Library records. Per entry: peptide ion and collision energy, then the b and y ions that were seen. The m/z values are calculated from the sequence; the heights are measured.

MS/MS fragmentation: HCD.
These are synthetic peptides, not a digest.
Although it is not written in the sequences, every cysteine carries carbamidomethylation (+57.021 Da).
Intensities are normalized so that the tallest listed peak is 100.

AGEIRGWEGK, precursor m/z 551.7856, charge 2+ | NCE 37
(129.066 17) = b2
(147.113 39) = y1
(204.134 100) = y2
(258.108 16) = b3
(333.177 9) = y3
(371.193 2) = b4
(423.235 17) = y7 2+
(450.222 1) = b8 2+
(487.756 7) = y8 2+
(516.267 20) = y9 2+
(519.256 2) = y4
(527.294 17) = b5
(576.278 10) = y5
(584.315 12) = b6
(732.379 12) = y6
(770.394 35) = b7
(845.463 18) = y7
(899.437 80) = b8
(956.458 36) = b9
(1031.527 15) = y9

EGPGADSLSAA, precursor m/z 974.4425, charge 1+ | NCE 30
(248.124 5) = y3
(341.146 100) = b4
(412.183 18) = b5
(527.210 18) = b6
(614.242 14) = b7
(727.326 20) = b8
(788.378 46) = y9
(814.358 9) = b9
(885.395 7) = b10

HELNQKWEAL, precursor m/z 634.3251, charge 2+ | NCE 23
(267.109 50) = b2
(533.259 83) = b8 2+
(568.778 100) = b9 2+
(622.294 17) = b5
(750.389 33) = b6
(1001.541 33) = y8
(1130.584 17) = y9

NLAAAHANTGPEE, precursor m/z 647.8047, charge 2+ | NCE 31
(148.060 46) = y1
(228.134 32) = b2
(299.171 16) = b3
(370.208 8) = b4
(374.156 86) = y3
(431.177 30) = y4
(441.246 8) = b5
(509.757 11) = b11 2+
(532.225 16) = y5
(578.305 19) = b6
(649.342 16) = b7
(763.385 30) = b8
(864.432 38) = b9
(921.454 100) = b10
(925.401 14) = y9
(996.438 19) = y10
(1147.549 16) = b12

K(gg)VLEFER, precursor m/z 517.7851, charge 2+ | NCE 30
(175.119 17) = y1
(304.162 8) = y2
(342.214 22) = b2
(451.230 23) = y3
(455.298 10) = b3
(580.273 29) = y4
(584.340 2) = b4
(693.357 100) = y5
(792.425 21) = y6

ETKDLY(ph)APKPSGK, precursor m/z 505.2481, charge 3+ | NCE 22
(147.113 21) = y1
(204.134 8) = y2
(231.098 15) = b2
(307.187 46) = y6 2+
(342.706 21) = y7 2+
(359.193 3) = b3
(388.219 77) = y4
(415.670 15) = b6 2+
(451.189 5) = b7 2+
(464.220 26) = y8 2+
(474.219 10) = b4
(516.314 10) = y5
(520.762 46) = y9 2+
(563.763 8) = b9 2+
(578.276 92) = y10 2+
(587.304 5) = b5
(613.367 51) = y6
(642.323 100) = y11 2+
(684.316 44) = b12 2+
(692.847 13) = y12 2+
(830.333 10) = b6
(901.370 18) = b7

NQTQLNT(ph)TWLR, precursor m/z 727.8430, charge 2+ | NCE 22
(175.119 20) = y1
(243.109 87) = b2
(288.203 18) = y2
(344.156 24) = b3
(472.215 20) = b4
(474.282 9) = y3
(585.299 20) = b5
(606.792 16) = y9 2+
(699.342 17) = b6
(756.344 24) = y5
(870.387 50) = y6
(983.471 54) = y7
(1111.530 28) = y8
(1212.577 100) = y9

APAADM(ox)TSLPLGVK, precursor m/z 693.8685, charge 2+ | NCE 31
(147.113 19) = y1
(169.097 58) = b2
(240.134 55) = b3
(246.181 6) = y2
(303.203 23) = y3
(311.171 20) = b4
(416.287 5) = y4
(426.198 15) = b5
(513.340 91) = y5
(538.786 2) = y10 2+
(573.234 6) = b6
(574.305 3) = y11 2+
(609.824 3) = y12 2+
(658.350 100) = y13 2+
(674.281 3) = b7
(713.456 24) = y7
(761.313 3) = b8
(814.503 30) = y8
(874.398 13) = b9
(961.539 18) = y9
(1076.566 30) = y10
(1141.556 5) = b12
(1147.603 27) = y11
(1218.640 28) = y12
(1240.624 2) = b13

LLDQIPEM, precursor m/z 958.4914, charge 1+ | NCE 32
(227.175 75) = b2
(279.101 6) = y2
(342.202 36) = b3
(376.154 73) = y3
(470.261 100) = b4
(489.238 6) = y4
(583.345 18) = b5

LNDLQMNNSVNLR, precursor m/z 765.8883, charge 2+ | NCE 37
(175.119 27) = y1
(228.134 32) = b2
(288.203 13) = y2
(343.161 100) = b3
(402.246 14) = y3
(456.245 6) = b4
(501.314 10) = y4
(588.346 19) = y5
(702.389 25) = y6
(816.432 53) = y7
(947.473 89) = y8
(1075.531 68) = y9
(1188.615 21) = y10
(1303.642 19) = y11

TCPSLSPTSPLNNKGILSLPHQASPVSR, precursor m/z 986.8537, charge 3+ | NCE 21
(262.086 75) = b2
(646.286 25) = b6
(978.512 50) = y9
(1157.137 100) = y22 2+
(1200.653 75) = y23 2+
(1349.238 100) = y26 2+